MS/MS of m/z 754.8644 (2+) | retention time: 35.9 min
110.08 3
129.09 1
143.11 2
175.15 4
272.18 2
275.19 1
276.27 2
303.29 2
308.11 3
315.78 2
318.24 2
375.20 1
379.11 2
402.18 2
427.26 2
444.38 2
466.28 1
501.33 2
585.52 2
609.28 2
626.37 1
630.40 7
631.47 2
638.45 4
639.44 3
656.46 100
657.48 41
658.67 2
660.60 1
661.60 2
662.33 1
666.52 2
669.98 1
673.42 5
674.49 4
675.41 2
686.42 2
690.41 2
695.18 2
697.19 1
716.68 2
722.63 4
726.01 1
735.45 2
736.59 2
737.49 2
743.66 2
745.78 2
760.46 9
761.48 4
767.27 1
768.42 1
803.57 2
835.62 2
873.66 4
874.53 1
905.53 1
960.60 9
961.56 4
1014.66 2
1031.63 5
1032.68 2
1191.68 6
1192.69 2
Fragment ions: 175.15 y(1) | 303.29 y(2) | 402.18 y(3) | 673.42 y(6) | 760.46 y(7) | 873.66 y(8) | 960.60 y(9) | 1031.63 y(10) | 1191.68 y(11) | 318.24 b(3) | 656.46 y(6)-NH3 | 1014.66 y(10)-NH3 | 143.11 a(2) | 657.48 y(6)-NH3 isotope | 761.48 y(7) isotope | 874.53 y(8) isotope | 961.56 y(9) isotope | 1032.68 y(10) isotope | 1192.69 y(11) isotope
Ranked matches:
* AVM(+15.99)C(+57.02)ASLSGDVVQR | very high, 99%
Mods: oxidation on M3 and carbamidomethylation on C4
Chemical formula: C60H105N19O22S2
Error: +1.3 ppm
Backbone bonds with an ion: 9 of 13
From protein: Uncharacterized protein (TGME49_273050, S8GA19)

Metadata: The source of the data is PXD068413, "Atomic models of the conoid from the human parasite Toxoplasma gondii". The biological source of the sample is Toxoplasma gondii. Digestion enzyme: trypsin. Mass spectrometer: Orbitrap Eclipse. Fragment tolerance: 0.5 m/z.